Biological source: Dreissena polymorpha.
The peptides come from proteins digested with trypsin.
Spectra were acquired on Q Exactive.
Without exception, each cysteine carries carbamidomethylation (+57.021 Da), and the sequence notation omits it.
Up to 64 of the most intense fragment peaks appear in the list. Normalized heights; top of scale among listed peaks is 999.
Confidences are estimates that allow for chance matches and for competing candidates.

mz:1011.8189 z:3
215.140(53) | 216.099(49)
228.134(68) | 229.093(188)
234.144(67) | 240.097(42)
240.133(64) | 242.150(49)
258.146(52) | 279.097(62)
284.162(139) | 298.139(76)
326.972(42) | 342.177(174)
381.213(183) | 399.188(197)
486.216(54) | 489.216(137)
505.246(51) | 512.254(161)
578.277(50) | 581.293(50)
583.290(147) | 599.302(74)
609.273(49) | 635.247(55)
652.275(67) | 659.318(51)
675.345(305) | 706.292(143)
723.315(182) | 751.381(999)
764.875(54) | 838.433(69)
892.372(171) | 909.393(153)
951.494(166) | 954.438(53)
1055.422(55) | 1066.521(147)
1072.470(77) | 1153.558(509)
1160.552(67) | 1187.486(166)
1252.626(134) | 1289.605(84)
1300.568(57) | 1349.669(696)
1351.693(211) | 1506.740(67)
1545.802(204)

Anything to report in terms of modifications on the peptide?
Yes, the peptide bears oxidation on M4.

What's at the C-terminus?
Lysine, written K.

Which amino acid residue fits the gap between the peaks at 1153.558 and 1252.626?
Measured gap 99.068 versus residue mass 99.068: a match to valine (V).

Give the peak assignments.
234.144 is y2, 381.213 is y3, 512.254 is y4, 583.290 is y5, 751.381 is y7, 951.494 is y9, 1066.521 is y10, 1153.558 is y11, 1252.626 is y12, 1349.669 is y13, 675.345 is y13 2+, 1545.802 is y15, 229.093 is b2, 342.177 is b3, 489.216 is b4, 652.275 is b5, 723.315 is b6, 909.393 is b7, 1187.486 is b9, 1300.568 is b10, 635.247 is b5-NH3, 659.318 is b6-CH4SO, 706.292 is b6-NH3, 892.372 is b7-NH3, 1055.422 is b8-NH3, 228.134 is internal-NL, 240.133 is internal-PAA, 279.097 is internal-YD, 284.162 is internal-PVS, 399.188 is internal-PVSD, 486.216 is internal-PVSDS, 599.302 is internal-PVSDSL

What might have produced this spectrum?
* NNLM[+15.9949]YAWYDLSTPVPVSDSLPAAMFSK 99%

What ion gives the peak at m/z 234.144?
m/z 234.144 represents y2, namely the last 2 residues (SK), charge 1+.

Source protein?
Sushi domain-containing protein (DPMN_100300, A0A9D4LH93), residues 478 to 504.